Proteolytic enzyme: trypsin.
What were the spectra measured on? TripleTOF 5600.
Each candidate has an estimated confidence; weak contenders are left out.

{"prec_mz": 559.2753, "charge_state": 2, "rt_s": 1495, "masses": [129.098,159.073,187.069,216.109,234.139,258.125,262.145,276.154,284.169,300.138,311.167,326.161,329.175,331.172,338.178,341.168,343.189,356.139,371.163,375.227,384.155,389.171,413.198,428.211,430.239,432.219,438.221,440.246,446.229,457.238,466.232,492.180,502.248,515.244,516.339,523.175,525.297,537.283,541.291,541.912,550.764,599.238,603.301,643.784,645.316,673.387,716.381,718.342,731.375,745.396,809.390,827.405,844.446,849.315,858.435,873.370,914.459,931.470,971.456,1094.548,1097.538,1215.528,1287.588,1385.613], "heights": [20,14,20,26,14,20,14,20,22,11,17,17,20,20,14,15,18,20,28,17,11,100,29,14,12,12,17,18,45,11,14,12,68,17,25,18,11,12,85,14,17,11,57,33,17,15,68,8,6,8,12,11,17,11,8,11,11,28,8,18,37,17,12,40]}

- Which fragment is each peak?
  276.154  y2 +EK
502.248  y4 +PE
603.301  y5 +T
716.381  y6 +L
844.446  y7 +Q
931.470  y8 +S
466.232  y8²⁺
187.069  b2 +GE
515.244  b5 +SQL
827.405  y7-NH3
914.459  y8-NH3
457.238  y8-H2O²⁺
384.155  b4-H2O
550.764  precursor-NH3²⁺
440.246  int QLTP

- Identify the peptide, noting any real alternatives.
  GESQLTPEEK
P(correct): 99%

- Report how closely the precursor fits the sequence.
  Computed m/z 559.2722, giving +5.5 ppm error.

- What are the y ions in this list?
  y2, y4, y5, y6, y7 and y8.

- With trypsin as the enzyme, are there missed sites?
  Zero.